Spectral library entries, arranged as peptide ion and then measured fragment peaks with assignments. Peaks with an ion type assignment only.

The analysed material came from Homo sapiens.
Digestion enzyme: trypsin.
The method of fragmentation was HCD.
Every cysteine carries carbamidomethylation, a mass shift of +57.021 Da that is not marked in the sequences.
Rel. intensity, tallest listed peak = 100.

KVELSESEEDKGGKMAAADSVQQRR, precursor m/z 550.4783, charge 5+
102.055	83 [imm. E]
104.053	29 [imm. M]
175.119	26 [y1]
228.171	12 [b2]
357.213	12 [b3]
387.223	79 [y6^2+]
444.737	27 [y7^2+]
470.298	19 [b4]
480.255	55 [y8^2+]
492.257	20 [y14^3+]
515.774	100 [y9^2+]
534.956	25 [y15^3+]
539.321	13 [b5-H2O]
546.875	20 [precursor-H2O^5+]
547.074	69 [precursor-NH3^5+]
547.276	90 [precursor-NH3^5+ isotope]
547.475	61 [precursor-NH3^5+ 2nd isotope]
547.676	27 [precursor-NH3^5+ 3rd isotope]
557.331	13 [b5]
573.298	30 [y16^3+]
616.312	36 [y17^3+]
686.373	24 [b6]
731.351	19 [y20^3+]
737.882	30 [y14^2+]
758.879	28 [b14^2+]
760.362	49 [y21^3+]
798.056	26 [y22^3+]
Chance of being right: 0.99